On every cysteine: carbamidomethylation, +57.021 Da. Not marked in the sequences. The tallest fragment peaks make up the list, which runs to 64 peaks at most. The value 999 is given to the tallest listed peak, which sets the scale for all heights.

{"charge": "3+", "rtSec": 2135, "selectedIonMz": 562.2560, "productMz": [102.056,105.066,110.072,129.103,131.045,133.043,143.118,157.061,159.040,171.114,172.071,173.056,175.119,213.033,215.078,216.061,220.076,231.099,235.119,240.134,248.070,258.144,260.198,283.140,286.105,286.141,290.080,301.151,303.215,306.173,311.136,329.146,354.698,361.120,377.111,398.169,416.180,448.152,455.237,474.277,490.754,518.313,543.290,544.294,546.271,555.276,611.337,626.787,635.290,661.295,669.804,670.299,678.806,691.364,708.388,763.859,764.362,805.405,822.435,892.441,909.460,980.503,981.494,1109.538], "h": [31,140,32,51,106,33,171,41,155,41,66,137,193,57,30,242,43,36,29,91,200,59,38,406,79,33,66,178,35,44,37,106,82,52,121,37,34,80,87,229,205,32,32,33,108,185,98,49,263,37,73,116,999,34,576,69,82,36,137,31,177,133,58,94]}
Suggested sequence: [Carbamyl]-DGISCEASNPHGNKR
Posterior probability: 99%
Mods: carbamylation on the N-terminus
Monoisotopic mass: 1683.7383 Da
Mass error: +4.6 ppm
Intensity explained: 83%
Backbone bonds with an ion: 13 of 14
Precursor neutral mass: 1683.746 Da
Annotation:
102.056  imm E
110.072  imm H
131.045  a1
133.043  imm C(cam)
143.118  internal-GI-CO
159.040  b1
171.114  internal-GI
172.071  internal-GN
175.119  y1
216.061  b2
220.076  internal-SC-CO
235.119  internal-PH
240.134  internal-GIS-H2O
248.070  internal-SC
258.144  internal-GIS
290.080  internal-CE
301.151  a3
303.215  y2
306.173  y5++
311.136  b3-H2O
329.146  b3
354.698  y6++
361.120  internal-CEA
377.111  internal-SCE
398.169  b4-H2O
416.180  b4
448.152  internal-SCEA
455.237  y8++
474.277  y4
490.754  y9++
546.271  y10-H2O++
555.276  y10++
611.337  y5
635.290  y11++
669.804  y12-H2O++
670.299  y12-NH3++
678.806  y12++
691.364  y6-NH3
708.388  y6
763.859  y14++
764.362  y14++ iso1
805.405  y7-NH3
822.435  y7
892.441  y8-NH3
909.460  y8
980.503  y9
1109.538  y10

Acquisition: Sampled organism(s): Homo sapiens. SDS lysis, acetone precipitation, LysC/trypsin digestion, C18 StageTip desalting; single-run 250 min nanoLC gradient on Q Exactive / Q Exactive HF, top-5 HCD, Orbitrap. Experimental condition: material: cell line; strain: KURAMOCHI. The digestion used trypsin. Peptide fragmentation: HCD.